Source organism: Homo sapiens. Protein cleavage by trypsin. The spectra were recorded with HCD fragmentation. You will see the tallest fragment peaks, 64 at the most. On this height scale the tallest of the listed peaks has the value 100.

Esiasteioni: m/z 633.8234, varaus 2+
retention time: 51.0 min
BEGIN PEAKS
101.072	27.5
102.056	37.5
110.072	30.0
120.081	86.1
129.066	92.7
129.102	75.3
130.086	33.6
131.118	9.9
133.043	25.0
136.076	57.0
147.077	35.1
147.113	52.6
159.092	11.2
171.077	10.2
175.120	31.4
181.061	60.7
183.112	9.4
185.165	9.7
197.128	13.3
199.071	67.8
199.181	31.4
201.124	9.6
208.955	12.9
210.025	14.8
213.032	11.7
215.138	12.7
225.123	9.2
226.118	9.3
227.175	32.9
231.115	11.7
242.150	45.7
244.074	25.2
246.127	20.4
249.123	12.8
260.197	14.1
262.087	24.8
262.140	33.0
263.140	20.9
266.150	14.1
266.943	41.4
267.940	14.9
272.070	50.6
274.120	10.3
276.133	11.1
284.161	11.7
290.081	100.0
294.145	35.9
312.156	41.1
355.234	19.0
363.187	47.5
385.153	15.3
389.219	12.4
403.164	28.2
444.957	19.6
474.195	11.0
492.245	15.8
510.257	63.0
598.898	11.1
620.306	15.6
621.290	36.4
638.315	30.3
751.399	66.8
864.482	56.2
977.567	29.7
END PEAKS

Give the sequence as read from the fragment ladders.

A neutral mass of 1265.632 Da follows from the precursor at m/z 633.8234 with charge 2+.

y-ion ladder, read starting at the C-terminus, from H2O plus a proton (19.018):
y1 147.113: +128.095 = K
y2 262.140: +115.027 = D
y3 363.187: +101.047 = T
y4 510.257: +147.070 = F
y5 638.315: +128.058 = Q
y6 751.399: +113.084 = L/I
y7 864.482: +113.083 = L/I
y8 977.567: +113.085 = L/I
The gap from the last y ion to the whole peptide (MH+) is 289.07, which corresponds to a mass that would fit C(+57.02) + E

b ions read from the N-terminal end; the starting point is a proton (1.007):
b2 290.081: +289.074 = a mass that would fit C(+57.02) + E
b3 403.164: +113.083 = L/I

That gives {289.074}LLLQFTDK; these steps do not settle the rest. Any L could be I.

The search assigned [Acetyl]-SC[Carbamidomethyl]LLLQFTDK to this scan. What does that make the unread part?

[Acetyl]-SC[Carbamidomethyl] weighs 289.073, for the gap of 289.074.
The whole peptide comes to 1265.633 Da, against 1265.632 measured.

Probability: 99%
Identified fragments:
- 290.081: b2+
- 120.081: imm F
- 129.102: y1-H2O+
- 751.399: y6+
- 510.257: y4+
- 864.482: y7+
- 147.113: y1+
- 272.070: b2-H2O+
- 363.187: y3+
- 242.150: internal-LQ
- 102.056: a1+
- 621.290: y5-NH3+
- 130.086: y1-NH3+
- 262.140: y2+
- 227.175: internal-LL
- 199.181: internal-LL-CO
- 638.315: y5+
- 977.567: y8+
- 403.164: b3+
- 101.072: imm Q
- 133.043: imm C(cam)
- 262.087: a2+
- 246.127: internal-C[Carbamidomethyl]L-CO
- 355.234: internal-LLQ
- 492.245: y4-H2O+
- 620.306: y5-H2O+
- 385.153: b3-H2O+
- 249.123: internal-FT
- 389.219: internal-LQF
- 231.115: internal-FT-H2O
- 276.133: internal-QF
- 274.120: internal-C[Carbamidomethyl]L